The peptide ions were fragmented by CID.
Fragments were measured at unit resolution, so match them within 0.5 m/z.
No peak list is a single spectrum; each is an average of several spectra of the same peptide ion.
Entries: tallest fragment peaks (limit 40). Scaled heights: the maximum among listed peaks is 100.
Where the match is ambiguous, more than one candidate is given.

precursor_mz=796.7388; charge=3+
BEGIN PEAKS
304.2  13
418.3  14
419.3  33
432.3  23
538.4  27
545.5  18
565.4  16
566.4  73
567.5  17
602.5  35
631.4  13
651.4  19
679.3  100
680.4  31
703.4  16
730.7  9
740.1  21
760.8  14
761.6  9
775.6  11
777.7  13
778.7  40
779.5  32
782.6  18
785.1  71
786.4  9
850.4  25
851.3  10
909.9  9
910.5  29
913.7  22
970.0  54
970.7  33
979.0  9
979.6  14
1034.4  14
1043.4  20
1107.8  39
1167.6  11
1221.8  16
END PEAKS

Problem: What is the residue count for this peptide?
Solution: Length: 19 residues.

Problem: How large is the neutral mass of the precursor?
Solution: 2387.195 Da, where the mass equals 3 times (m/z − 1.00728).

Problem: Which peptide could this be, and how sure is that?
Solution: (+304.21)-SAVGYQPTLSTEM(+15.99)GTLQER 99%

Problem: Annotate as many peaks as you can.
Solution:
304.2: y2
432.3: y3
545.5: y4
703.4: y6
850.4: y7
1167.6: y10
740.1: y13^2
782.6: b5
910.5: b6
1221.8: b9
979.0: b16^2
1043.4: b17^2
1107.8: b18^2
602.5: b9-H2O^2
913.7: b15-H2O^2
970.0: b16-H2O^2
1034.4: b17-H2O^2
851.3: y7 isotope

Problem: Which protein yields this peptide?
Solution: ATP synthase subunit beta, chloroplastic (atpB, P19366), residues 294 to 312.